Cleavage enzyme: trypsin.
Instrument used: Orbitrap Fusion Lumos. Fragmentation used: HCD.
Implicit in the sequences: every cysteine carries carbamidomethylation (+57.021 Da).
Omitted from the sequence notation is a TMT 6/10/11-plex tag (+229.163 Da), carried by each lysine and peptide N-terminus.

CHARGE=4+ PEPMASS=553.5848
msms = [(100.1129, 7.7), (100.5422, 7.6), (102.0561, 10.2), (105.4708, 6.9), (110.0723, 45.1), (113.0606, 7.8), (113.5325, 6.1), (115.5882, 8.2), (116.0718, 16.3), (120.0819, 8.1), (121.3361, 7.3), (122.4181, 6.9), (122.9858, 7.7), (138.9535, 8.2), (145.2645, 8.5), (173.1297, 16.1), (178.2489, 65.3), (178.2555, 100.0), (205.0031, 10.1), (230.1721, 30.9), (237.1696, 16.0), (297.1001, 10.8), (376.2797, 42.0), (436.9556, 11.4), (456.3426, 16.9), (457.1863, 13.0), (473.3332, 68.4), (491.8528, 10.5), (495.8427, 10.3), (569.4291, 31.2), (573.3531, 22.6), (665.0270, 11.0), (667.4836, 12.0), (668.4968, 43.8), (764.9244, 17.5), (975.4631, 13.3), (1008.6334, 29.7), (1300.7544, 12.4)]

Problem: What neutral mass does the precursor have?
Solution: Evaluating 4 × (m/z − 1.00728) gives 2210.310 Da.

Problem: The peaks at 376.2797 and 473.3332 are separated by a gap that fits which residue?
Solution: The residue mass of proline (P) is 97.0528, which matches the gap of 97.0535.

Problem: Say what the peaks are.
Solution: 376.2797 is y1; 473.3332 is y2; 237.1696 is y2(2+); 456.3426 is b2; 569.4291 is b3; 668.4968 is b4; 1008.6334 is b7; 573.3531 is b8(2+); 764.9244 is b11(2+); 102.0561 is Imm-E; 110.0723 is Imm-H; 230.1721 is cleaved tag

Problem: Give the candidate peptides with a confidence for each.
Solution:
* LILVPNEHYYGPIPK (prob. 0.99)